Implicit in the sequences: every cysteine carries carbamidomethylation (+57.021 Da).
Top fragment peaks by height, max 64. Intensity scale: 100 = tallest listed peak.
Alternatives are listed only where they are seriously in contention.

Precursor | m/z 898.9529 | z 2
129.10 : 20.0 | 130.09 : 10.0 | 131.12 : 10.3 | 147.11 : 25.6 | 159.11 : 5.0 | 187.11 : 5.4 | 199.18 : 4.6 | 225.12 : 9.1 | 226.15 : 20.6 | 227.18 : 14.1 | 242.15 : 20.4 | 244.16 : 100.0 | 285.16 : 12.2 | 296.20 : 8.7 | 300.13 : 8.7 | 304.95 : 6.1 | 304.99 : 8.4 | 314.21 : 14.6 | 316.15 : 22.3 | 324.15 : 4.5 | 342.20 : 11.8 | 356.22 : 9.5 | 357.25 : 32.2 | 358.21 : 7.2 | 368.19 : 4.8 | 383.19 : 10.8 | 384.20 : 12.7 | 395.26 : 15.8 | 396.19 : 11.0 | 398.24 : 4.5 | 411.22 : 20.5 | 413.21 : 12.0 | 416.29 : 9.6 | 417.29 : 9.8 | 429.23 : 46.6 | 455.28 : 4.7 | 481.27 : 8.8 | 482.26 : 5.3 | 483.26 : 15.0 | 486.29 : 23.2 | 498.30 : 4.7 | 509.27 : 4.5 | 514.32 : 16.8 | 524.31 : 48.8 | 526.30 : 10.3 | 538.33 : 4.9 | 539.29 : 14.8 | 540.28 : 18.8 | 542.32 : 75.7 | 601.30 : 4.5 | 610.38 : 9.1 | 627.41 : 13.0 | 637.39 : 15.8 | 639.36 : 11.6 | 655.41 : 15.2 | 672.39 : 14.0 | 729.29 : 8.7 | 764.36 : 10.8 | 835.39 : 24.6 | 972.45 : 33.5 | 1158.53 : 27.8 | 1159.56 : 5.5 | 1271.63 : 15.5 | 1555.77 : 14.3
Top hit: IQGNLLWHAYQDNPK, 99%
Modified residues: none | Calculated mass: 1795.9006 Da | Error: -5.2 ppm | Bond coverage: 11 of 14 | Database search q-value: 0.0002 | Protein: HAUS augmin-like complex subunit 5 (Haus5, Q9D786) | Order not shown by the fragments: I1-Q2, G3-N4, Q11-D12
Identified fragments: {"y1-H2O": 129.10, "y1-NH3": 130.09, "y1": 147.11, "b2-NH3": 225.12, "y2-H2O": 226.15, "b2": 242.15, "y2": 244.16, "int. GNL": 285.16, "int. QGN": 300.13, "y3": 358.21, "b4-NH3": 396.19, "int. GNLL": 398.24, "b4": 413.21, "a5": 498.30, "b5-NH3": 509.27, "b5": 526.30, "y5": 601.30, "y6": 764.36, "y7": 835.39, "y8": 972.45, "y9": 1158.53, "y10": 1271.63, "y13": 1555.77}

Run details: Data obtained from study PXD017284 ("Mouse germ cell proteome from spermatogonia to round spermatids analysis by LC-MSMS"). The origin of the sample is Mus musculus. Sample details: material: male germ cells; fraction: fraction 4. Peptides were generated by digestion with trypsin. MS instrument: Q Exactive HF | fragmentation: HCD.